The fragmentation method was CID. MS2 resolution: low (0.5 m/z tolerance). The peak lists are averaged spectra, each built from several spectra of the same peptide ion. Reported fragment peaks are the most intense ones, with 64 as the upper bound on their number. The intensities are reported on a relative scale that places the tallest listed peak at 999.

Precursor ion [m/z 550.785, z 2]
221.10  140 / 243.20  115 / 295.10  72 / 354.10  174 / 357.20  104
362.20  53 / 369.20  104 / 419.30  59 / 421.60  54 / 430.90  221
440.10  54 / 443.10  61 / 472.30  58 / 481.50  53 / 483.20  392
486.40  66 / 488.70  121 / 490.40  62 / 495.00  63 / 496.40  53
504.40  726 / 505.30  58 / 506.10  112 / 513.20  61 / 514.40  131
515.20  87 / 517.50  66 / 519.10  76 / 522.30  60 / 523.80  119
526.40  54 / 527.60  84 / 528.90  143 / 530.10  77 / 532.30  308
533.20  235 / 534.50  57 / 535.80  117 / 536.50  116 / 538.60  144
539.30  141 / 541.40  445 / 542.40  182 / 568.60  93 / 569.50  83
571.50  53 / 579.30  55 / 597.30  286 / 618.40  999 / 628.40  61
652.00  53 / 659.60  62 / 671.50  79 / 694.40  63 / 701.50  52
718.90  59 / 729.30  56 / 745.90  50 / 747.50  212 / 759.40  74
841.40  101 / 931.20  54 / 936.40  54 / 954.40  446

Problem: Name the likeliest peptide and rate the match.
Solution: {"E(pyro)ELENPFLK": "near certain, 99%"}

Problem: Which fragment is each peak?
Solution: y2-17 (243.20) | b3 (354.10) | y7^2+ (430.90) | b4 (483.20) | y4 (504.40) | y4 13C (505.30) | precursor-18^2+ (541.40) | b5-18 (579.30) | b5 (597.30) | y5 (618.40) | b6 (694.40) | y6 (747.50) | b7 (841.40) | b8-18 (936.40) | b8 (954.40)

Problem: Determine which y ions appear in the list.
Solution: y4, y5, y6 and y7.

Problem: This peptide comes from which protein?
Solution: Plasma membrane ATPase 1 (pma1, P09627), residues 105 to 113.

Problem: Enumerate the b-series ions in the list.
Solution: b3, b4, b5, b6, b7 and b8.

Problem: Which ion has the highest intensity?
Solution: You are looking at y5 at m/z 618.40, which corresponds to the last 5 residues (NPFLK), charge 1+.